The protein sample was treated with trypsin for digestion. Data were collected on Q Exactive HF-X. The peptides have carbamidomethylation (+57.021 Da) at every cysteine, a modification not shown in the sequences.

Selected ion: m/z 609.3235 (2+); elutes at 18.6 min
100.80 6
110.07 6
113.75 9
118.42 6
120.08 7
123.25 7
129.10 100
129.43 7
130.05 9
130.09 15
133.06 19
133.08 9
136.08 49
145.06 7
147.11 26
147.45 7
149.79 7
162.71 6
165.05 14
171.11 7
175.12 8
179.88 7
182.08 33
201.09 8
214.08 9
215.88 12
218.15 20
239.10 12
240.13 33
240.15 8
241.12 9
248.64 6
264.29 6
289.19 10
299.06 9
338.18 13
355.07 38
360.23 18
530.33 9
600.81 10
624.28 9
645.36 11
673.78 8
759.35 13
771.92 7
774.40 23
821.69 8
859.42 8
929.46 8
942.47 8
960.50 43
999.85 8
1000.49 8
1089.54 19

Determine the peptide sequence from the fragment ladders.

Precursor m/z = 609.3235, charge = 2+, neutral mass = 1216.632 Da.

y series, read from the C-terminus, beginning at water plus a proton (19.018):
y1 147.11: +128.09 = K
y2 218.15: +71.04 = A
y3 289.19: +71.04 = A
y4 360.23: +71.04 = A
y6 530.33: +170.10 = possibly A + V, or G + L/I (order not shown)
y7 645.36: +115.03 = D
y8 774.40: +129.04 = E
y10 960.50: +186.10 = possibly S + V (order not shown)
y11 1089.54: +129.04 = E
The last y ion falls 128.10 short of MH+, which corresponds to K

b-ion ladder, read starting at the N-terminus, from a single proton (1.007):
b 759.35: +758.34 = an open gap
b 929.46: +170.11 = possibly A + V, or G + L/I (order not shown)
b 1000.49: +71.03 = A
(MH+ - H2O) less the final b ion: 199.14 = possibly A + K (order not shown)

b 759.35 plus y 530.33 differs from the neutral mass plus two protons by 71.03 = A
b 759.35 plus y 360.23 differs from the neutral mass plus two protons by 99.07 = V

That gives KE<186.10>EDAVAAAK; these steps do not settle the rest.

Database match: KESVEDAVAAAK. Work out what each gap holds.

The gap of 186.10 is SV, calculated 186.100.
The whole peptide comes to 1216.630 Da, against 1216.632 measured.

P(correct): 0.99
Assignments:
* 129.10 = y(1)-H2O
* 130.09 = y(1)-NH3
* 147.11 = y(1)
* 218.15 = y(2)
* 240.13 = b(2)-H2O
* 241.12 = b(2)-NH3
* 289.19 = y(3)
* 360.23 = y(4)
* 530.33 = y(6)
* 600.81 = precursor-NH3^2
* 645.36 = y(7)
* 759.35 = b(7)
* 774.40 = y(8)
* 929.46 = b(9)
* 960.50 = y(10)
* 1000.49 = b(10)
* 1089.54 = y(11)